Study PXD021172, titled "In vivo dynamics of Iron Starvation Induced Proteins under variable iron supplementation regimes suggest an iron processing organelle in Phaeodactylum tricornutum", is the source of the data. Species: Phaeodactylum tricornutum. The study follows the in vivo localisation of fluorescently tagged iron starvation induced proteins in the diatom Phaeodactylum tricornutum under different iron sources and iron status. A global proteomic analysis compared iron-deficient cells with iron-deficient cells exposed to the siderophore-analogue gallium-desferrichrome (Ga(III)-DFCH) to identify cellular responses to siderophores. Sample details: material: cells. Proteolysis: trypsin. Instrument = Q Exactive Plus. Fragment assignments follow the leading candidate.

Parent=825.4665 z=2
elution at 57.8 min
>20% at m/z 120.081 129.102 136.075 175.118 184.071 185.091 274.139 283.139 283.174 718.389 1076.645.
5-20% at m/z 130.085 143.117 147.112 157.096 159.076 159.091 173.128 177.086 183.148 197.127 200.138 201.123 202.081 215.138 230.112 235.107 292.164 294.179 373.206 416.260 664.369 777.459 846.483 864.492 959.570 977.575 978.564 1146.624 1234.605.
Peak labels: 177.09 -> y2 +SA; 274.14 -> y3 +P; 373.21 -> y4 +V; 202.08 -> b2 +(cam)-GS; 159.08 -> y2-H2O; 184.07 -> b2-H2O; 283.14 -> b3-H2O; 1146.62 -> b12-H2O; 283.17 -> internal PGK
Call: (cam)-GSVPGKPGNLLSIVPSA [40%] or something unlisted [60%]
Precursor neutral mass: 1648.918 Da